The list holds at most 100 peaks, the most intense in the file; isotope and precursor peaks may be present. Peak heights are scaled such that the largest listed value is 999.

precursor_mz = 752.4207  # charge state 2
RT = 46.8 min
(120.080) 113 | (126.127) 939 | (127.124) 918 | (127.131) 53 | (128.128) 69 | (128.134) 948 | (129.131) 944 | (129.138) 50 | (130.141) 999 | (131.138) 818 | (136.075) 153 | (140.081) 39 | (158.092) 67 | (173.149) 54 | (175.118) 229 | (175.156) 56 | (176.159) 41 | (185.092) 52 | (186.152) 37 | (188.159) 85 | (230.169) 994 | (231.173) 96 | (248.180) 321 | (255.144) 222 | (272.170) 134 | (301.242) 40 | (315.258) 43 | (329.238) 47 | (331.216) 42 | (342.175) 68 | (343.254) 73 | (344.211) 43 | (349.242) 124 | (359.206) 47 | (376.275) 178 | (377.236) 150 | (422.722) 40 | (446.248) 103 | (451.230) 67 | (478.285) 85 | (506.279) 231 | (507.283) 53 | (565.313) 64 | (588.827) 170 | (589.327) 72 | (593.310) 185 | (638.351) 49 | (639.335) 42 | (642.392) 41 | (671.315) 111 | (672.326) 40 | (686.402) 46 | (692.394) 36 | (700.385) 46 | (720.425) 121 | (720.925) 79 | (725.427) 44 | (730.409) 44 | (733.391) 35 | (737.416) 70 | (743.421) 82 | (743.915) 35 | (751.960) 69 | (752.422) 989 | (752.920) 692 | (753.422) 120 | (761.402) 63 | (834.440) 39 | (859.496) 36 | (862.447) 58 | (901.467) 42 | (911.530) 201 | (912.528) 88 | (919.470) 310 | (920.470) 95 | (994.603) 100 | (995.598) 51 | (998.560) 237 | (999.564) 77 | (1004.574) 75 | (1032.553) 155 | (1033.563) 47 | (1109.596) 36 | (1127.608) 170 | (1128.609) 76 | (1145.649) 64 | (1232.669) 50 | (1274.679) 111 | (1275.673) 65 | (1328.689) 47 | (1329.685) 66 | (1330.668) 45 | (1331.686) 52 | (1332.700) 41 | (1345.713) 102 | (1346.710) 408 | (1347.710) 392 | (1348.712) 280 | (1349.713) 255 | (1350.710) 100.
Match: [+229.1629]-FESPATGILSPR
Match confidence: 99%
Molecular formula: C65[13C]4H111N16[15N]O20
Calculated monoisotopic mass: 1502.8296 Da
Explained intensity: 72%
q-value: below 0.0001
Protein match: E3 SUMO-protein ligase RanBP2 (RANBP2, P49792)
Organism: Homo sapiens
Precursor neutral mass: 1502.827 Da
What each peak is: 120.080 immonium F, 126.127 reporter ion, 127.124 reporter ion, 127.131 reporter ion, 128.128 reporter ion, 128.134 reporter ion, 129.131 reporter ion, 129.138 reporter ion, 130.141 reporter ion, 131.138 reporter ion, 158.092 y1-NH3, 175.118 y1, 230.169 whole tag, 231.173 whole tag 13C, 255.144 y2-NH3, 272.170 y2, 342.175 y3-NH3, 349.242 a1, 359.206 y3, 377.236 b1, 478.285 a2, 506.279 b2, 507.283 b2 13C, 565.313 a3, 593.310 b3, 642.392 y6, 725.427 y7-H2O, 743.421 parent-H2O++, 752.422 parent++, 752.920 parent++ 13C, 753.422 parent++ 13C2, 761.402 b5, 862.447 b6, 901.467 b7-H2O, 911.530 y9, 912.528 y9 13C, 919.470 b7, 920.470 b7 13C, 998.560 y10, 999.564 y10 13C, 1032.553 b8, 1033.563 b8 13C, 1109.596 y11-H2O, 1127.608 y11, 1128.609 y11 13C, 1145.649 b9, 1232.669 b10

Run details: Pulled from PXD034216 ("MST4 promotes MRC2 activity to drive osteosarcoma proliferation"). Organism: Homo sapiens. Recorded for this sample: strain: SaOS-2; material: osteosarcoma cells; tmt mix: MST4 overexpression and empty vector control, three replicates each. Digestion: trypsin. MS instrument: Orbitrap Fusion | fragmentation: HCD.